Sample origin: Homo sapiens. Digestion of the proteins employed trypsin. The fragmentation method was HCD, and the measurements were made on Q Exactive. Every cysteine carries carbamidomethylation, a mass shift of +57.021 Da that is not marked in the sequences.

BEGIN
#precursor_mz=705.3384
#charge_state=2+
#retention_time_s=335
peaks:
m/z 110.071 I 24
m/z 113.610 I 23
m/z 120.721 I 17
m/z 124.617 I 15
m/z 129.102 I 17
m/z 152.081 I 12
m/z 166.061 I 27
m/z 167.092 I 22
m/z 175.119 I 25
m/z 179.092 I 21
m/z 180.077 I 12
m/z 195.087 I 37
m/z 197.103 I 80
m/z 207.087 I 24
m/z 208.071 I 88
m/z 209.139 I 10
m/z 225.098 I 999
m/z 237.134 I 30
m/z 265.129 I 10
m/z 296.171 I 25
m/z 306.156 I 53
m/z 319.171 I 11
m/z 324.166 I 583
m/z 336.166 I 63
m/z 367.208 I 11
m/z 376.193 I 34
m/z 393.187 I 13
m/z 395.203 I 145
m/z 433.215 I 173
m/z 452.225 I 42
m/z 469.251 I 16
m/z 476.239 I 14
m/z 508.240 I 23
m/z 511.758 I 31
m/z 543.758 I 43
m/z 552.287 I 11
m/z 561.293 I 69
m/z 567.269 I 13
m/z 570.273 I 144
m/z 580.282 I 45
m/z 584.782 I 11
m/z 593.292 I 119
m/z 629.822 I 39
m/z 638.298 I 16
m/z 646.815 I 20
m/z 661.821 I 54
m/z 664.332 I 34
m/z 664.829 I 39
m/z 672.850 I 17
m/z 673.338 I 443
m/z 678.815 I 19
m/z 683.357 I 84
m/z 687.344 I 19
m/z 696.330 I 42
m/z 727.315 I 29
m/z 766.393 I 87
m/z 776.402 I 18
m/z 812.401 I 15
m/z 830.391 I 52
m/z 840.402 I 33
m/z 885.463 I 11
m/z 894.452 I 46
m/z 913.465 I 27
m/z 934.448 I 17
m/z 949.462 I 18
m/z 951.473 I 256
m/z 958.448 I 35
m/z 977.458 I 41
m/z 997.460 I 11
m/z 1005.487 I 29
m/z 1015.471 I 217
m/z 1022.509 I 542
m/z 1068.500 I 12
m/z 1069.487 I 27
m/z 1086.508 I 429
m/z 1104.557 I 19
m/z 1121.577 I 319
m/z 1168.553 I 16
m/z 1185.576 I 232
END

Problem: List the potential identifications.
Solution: SHVAGQM(+15.99)LHGGGSR
Confidence in the match: confident

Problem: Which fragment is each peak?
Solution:
mz,ion
225.098,b2
324.166,b3
1022.509,y11-64
673.338,prec-64^2+
1086.508,y11
1121.577,y12-64
951.473,y10-64
1185.576,y12
1015.471,y10
433.215,y5
395.203,b4
570.273,y6
593.292,y12^2+
766.393,y8-64
683.357,y7
197.103,a2
561.293,y12-64^2+
661.821,y13^2+
306.156,b3-18
830.391,y8
894.452,y9-64
580.282,b6
543.758,y11^2+
696.330,prec-18^2+
452.225,b5
977.458,b9
629.822,y13-64^2+
195.087,internal HG
958.448,y9
376.193,y4
840.402,b8
511.758,y11-64^2+
237.134,internal HV
727.315,b7
913.465,b9-64
1069.487,y11-17
296.171,a3
175.119,y1
110.071,H immonium
207.087,b2-18
508.240,y10^2+
167.092,internal HG-28
776.402,b8-64
949.462,a9
1168.553,y12-17
476.239,y10-64^2+
1068.500,y11-18
997.460,y10-18
319.171,y3
584.782,y12-17^2+
552.287,a6
367.208,a4
209.139,internal HV-28

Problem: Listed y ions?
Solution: y1, y3, y4, y5, y6, y7, y8, y9, y10, y11, y12 and y13.